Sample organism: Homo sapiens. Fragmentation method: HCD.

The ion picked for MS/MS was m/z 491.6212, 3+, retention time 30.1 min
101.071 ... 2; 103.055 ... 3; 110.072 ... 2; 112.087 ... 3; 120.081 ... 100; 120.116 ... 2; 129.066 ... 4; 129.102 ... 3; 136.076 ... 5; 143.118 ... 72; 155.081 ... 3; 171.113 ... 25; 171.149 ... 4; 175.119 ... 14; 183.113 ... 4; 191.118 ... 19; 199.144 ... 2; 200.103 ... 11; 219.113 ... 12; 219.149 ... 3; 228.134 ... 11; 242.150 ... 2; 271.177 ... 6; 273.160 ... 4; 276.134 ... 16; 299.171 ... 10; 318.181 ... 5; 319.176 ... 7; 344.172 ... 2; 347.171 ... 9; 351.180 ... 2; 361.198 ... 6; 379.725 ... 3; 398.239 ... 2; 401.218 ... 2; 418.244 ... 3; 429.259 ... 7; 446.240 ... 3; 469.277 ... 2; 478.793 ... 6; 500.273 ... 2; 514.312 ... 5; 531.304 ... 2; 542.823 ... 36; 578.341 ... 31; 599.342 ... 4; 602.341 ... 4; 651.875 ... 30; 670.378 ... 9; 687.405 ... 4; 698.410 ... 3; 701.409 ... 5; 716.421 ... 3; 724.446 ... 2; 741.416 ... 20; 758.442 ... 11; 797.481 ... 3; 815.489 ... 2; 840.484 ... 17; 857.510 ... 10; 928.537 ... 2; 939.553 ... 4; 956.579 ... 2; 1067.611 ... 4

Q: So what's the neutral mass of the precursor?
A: From (m/z − 1.00728) × 3 we get 1471.842 Da.

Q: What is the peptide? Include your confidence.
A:
* AVFAGAVVAAVRWR | secure, 99%

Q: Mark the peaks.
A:
120.081 imm F
143.118 a2
542.823 y10^2+
578.341 y11^2+
651.875 y12^2+
171.113 b2
741.416 y6-NH3
191.118 internal FA-CO
840.484 y7-NH3
276.134 internal FAG
175.119 y1
219.113 internal FA
228.134 internal GAV
200.103 internal AGA
758.442 y6
299.171 internal AGAV
857.510 y7
670.378 y5-NH3
347.171 internal FAGA
429.259 y7^2+
478.793 y8^2+
361.198 y2
318.181 b3
514.312 y9^2+
701.409 y13^2+
939.553 y8-NH3
687.405 y5
129.066 internal AG
1067.611 y10-NH3
599.342 y4-NH3
171.149 internal VV-CO
379.725 y6^2+
418.244 a5
112.087 imm R-NH3
446.240 b5
956.579 y8
500.273 y3-NH3
101.071 internal AG-CO
199.144 internal VV
242.150 internal VAA
344.172 y2-NH3